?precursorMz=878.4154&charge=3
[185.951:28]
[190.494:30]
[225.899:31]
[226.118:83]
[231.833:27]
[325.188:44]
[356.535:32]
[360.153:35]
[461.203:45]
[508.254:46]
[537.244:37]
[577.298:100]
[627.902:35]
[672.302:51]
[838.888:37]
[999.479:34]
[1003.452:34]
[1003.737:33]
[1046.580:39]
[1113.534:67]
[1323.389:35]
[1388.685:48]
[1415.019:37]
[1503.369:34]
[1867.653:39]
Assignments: y(5) at 577.298; y(8) at 999.479; y(10) at 1113.534; y(13) at 1388.685; b(3) at 360.153; b(4) at 461.203; internal PQV at 325.188; internal PQVMTD at 672.302
Putative peptide: (pyro)-QTFTPQVMTDIGAFGGFFQPDFAK
Reliability: 0.90
PTMs: cyclisation to pyroglutamate on the N-terminus
Precursor error: -2.4 ppm
Cleavages seen: 6 of 23
Taxon: Chlorobaculum tepidum
Precursor neutral mass: 2632.224 Da

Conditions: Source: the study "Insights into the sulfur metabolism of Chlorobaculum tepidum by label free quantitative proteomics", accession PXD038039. Derived from Chlorobaculum tepidum TLS. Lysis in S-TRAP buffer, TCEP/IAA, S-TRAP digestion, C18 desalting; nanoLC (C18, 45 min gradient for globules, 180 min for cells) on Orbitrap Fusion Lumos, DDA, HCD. Recorded for this sample: material: whole cell lysate; time: 40 hours post incubation. Proteolytic enzyme: trypsin. Spectra were acquired by HCD fragmentation.